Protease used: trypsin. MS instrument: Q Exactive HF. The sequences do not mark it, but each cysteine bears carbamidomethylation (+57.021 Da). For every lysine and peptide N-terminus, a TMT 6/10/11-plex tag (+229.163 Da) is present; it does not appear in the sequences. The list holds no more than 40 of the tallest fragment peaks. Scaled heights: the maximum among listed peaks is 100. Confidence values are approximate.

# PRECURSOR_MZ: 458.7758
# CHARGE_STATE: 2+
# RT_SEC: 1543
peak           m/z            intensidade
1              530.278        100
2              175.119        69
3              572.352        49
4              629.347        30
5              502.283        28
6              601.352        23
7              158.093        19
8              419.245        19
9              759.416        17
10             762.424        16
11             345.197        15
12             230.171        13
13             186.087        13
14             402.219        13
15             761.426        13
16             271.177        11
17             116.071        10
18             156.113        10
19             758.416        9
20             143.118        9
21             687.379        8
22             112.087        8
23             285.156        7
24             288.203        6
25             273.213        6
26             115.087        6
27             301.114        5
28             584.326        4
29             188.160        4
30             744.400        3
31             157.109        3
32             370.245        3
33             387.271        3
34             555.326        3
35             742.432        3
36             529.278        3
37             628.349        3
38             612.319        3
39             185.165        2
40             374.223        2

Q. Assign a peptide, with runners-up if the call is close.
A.
#1 DGAGVLR, almost certain

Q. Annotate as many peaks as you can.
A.
* 530.278 = b4
* 175.119 = y1
* 572.352 = y6
* 629.347 = b5
* 502.283 = a4
* 601.352 = a5
* 158.093 = y1-NH3
* 345.197 = b1
* 230.171 = intact tag
* 186.087 = int(GAG)
* 402.219 = b2
* 271.177 = y2-NH3
* 112.087 = imm R-NH3
* 285.156 = int(GAGV)
* 288.203 = y2
* 157.109 = y1-H2O
* 370.245 = y3-NH3
* 387.271 = y3
* 555.326 = y6-NH3
* 742.432 = b6
* 374.223 = a2

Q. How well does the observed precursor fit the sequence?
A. The error is +3.2 ppm, given a calculated m/z of 458.7743.